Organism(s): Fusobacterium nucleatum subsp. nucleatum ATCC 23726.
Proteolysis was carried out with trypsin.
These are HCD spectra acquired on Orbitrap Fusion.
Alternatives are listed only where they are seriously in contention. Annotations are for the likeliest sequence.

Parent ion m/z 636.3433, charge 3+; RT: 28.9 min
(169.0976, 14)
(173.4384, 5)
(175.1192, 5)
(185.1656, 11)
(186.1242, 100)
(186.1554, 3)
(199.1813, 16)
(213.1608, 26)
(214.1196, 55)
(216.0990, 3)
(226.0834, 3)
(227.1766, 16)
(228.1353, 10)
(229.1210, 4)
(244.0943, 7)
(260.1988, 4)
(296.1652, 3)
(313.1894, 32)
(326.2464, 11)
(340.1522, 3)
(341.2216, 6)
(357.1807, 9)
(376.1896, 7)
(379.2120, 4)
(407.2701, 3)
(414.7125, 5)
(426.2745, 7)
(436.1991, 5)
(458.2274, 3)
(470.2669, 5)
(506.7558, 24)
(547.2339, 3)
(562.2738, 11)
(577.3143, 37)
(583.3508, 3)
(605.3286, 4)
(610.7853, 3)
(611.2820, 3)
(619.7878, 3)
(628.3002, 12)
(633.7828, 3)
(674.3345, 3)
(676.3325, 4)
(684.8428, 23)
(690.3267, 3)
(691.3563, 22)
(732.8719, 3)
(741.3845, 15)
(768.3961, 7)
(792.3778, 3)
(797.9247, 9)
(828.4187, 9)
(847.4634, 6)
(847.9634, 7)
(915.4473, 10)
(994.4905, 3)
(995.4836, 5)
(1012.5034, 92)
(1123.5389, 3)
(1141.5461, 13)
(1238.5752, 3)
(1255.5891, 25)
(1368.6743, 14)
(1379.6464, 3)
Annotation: y1 = 175.1192 | y3 = 379.2120 | y5 = 577.3143 | y6 = 691.3563 | y7 = 828.4187 | y7++ = 414.7125 | y8 = 915.4473 | y8++ = 458.2274 | y9 = 1012.5034 | y9++ = 506.7558 | y10 = 1141.5461 | y11 = 1255.5891 | y11++ = 628.3002 | y12 = 1368.6743 | y12++ = 684.8428 | y13++ = 741.3845 | y14++ = 797.9247 | y15++ = 847.4634 | b2 = 214.1196 | b3 = 313.1894 | b4 = 426.2745 | y6-NH3 = 674.3345 | y9-H2O = 994.4905 | y9-NH3 = 995.4836 | y10-H2O = 1123.5389 | y10-H2O++ = 562.2738 | y11-NH3 = 1238.5752 | y11-NH3++ = 619.7878 | y12-NH3++ = 676.3325 | y13-NH3++ = 732.8719 | b3-NH3 = 296.1652 | a2 = 186.1242 | int. VL-CO = 185.1656 | int. LI-CO = 199.1813 | int. VL = 213.1608 | int. NE-CO = 216.0990 | int. NE-H2O = 226.0834 | int. LI = 227.1766 | int. LN = 228.1353 | int. NE = 244.0943 | int. VLI = 326.2464 | int. ILN = 341.2216 | int. LNE = 357.1807 | int. PSHN = 436.1991 | int. ILNE = 470.2669 | y15++ iso1 = 847.9634
Plausible peptides: {"NVVLILNEPSHNPTGFR": "35%", "NVVIILNEPSHNPTGFR": "30%", "NVVLIINEPSHNPTGFR": "30%"}
Neutral mass: 1906.008 Da